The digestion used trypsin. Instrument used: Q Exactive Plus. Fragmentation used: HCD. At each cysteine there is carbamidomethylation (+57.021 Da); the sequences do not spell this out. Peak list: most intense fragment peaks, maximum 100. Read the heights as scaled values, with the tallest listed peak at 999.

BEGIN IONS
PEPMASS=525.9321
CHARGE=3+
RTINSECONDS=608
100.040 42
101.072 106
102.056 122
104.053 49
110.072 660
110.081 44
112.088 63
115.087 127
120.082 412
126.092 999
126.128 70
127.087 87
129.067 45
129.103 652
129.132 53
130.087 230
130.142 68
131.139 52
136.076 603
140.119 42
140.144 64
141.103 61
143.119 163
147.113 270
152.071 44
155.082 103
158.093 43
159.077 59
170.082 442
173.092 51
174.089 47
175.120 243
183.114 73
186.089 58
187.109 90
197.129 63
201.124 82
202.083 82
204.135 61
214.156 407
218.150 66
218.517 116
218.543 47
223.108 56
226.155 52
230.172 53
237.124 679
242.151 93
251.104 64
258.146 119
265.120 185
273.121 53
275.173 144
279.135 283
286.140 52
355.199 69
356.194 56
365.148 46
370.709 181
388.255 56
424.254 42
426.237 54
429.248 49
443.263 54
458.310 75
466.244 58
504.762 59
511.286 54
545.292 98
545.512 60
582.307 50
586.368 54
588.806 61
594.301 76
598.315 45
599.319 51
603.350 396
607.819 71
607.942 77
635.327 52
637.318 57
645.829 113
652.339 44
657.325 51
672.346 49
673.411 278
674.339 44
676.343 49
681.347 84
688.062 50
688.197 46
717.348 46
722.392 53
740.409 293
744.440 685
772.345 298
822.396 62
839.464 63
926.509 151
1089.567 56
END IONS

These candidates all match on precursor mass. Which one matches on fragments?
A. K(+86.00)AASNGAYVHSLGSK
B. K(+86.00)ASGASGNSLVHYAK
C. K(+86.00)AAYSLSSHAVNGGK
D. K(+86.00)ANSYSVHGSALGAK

Option D. Matched b and y ions by option: 4 for A, 6 for B, 6 for C and 15 for D.

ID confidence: very likely
Marked peaks: 110.072 [imm. H], 129.103 [y_1-H2O], 130.087 [y_1-NH3], 136.076 [imm. Y], 147.113 [y_1], 187.109 [a_1], 201.124 [y_2-NH3], 218.150 [y_2], 242.151 [internal ALG], 258.146 [a_2], 273.121 [internal ANS], 275.173 [y_3], 286.140 [b_2], 365.148 [internal NSY], 370.709 [y_8++], 388.255 [y_4], 545.292 [y_11++], 588.806 [y_12++], 603.350 [y_7], 637.318 [y_13-NH3++], 645.829 [y_13++], 672.346 [y_14-H2O++], 681.347 [y_14++], 722.392 [y_8-H2O], 740.409 [y_8], 839.464 [y_9], 926.509 [y_10], 1089.567 [y_11]